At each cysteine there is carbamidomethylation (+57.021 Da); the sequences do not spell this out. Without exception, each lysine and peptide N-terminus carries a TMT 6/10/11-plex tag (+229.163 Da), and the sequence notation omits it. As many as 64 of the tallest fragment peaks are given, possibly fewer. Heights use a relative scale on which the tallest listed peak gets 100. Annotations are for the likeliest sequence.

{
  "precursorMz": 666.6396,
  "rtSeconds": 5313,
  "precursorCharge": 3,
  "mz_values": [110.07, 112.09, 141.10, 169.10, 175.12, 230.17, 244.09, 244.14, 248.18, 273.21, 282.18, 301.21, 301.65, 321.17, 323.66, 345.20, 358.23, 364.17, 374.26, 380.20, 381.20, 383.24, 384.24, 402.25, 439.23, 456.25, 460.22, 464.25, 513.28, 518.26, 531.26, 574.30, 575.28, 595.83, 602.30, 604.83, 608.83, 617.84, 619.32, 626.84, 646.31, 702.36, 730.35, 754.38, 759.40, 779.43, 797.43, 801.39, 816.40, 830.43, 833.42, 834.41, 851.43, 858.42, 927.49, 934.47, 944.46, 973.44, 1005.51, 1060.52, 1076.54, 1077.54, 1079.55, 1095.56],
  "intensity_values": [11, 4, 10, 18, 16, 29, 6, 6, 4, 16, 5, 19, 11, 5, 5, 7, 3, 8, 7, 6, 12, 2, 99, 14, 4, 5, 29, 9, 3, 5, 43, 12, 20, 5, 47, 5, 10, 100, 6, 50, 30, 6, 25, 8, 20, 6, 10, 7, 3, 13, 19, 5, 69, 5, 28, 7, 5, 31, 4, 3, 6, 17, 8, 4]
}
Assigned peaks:
ion	m/z
y1 +R	175.12
b1 +D	345.20
b2 +D	460.22
b3 +A	531.26
b4 +A	602.30
b5 +Q	730.35
b6 +A	801.39
b7 +G	858.42
b8 +D	973.44
y2-H3PO4	244.14
y3-H3PO4	381.20
y4-H3PO4	518.26
y5-H3PO4	575.28
y6-H3PO4	646.31
y6-H3PO4++	323.66
y7-H3PO4	759.40
y7-H3PO4++	380.20
y8-H3PO4	830.43
y9-H3PO4	927.49
y9-H3PO4++	464.25
a4	574.30
a5	702.36
int AGD	244.09
int PAL	282.18
immonium H	110.07
immonium R-NH3	112.09
cleaved tag	230.17
Sequences that fit:
1. DDAAQAGDPALAGHHS(ph)R, very strong
Formula: C76[13C]4H126N26[15N]O31P
Explained intensity: 43%
Cleavages seen: 9 of 16
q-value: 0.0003
Observed mass: 1996.897 Da

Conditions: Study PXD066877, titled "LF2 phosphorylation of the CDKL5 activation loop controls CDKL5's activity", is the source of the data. Biological source: Chlamydomonas reinhardtii. The sample: method: TMT 6-plex, Q Exactive Plus. Protein cleavage by trypsin. Fragmentation: HCD.